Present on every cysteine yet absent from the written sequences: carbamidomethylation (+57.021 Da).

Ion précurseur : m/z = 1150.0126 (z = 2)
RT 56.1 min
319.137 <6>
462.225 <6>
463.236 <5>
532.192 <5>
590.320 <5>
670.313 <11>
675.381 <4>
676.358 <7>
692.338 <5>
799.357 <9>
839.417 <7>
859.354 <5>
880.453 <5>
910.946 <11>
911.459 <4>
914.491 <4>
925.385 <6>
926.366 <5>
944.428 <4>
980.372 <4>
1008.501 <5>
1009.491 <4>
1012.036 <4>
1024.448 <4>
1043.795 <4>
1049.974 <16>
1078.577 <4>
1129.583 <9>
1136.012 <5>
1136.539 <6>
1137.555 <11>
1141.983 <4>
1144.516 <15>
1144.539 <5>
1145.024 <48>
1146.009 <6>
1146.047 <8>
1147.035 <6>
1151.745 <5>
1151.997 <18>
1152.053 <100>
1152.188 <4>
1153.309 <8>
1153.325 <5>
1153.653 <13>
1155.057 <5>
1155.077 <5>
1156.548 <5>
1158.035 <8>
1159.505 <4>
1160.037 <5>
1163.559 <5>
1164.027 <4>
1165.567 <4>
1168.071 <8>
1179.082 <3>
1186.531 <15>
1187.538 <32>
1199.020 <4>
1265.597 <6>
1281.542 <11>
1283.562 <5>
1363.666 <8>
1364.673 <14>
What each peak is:
y4: 462.225
y6 +TL: 676.358
y7 +Y: 839.417
b7: 670.313
b8 +E: 799.357
Candidate sequences:
* SNPTAQAECTAEEAYTLTEGR (prob. 65%)
* something else (prob. 35%)

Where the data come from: Taxonomy: Homo sapiens. Experimental condition: material: esophagogastric junction tissue. Protein cleavage by trypsin. Instrument used: autoflex.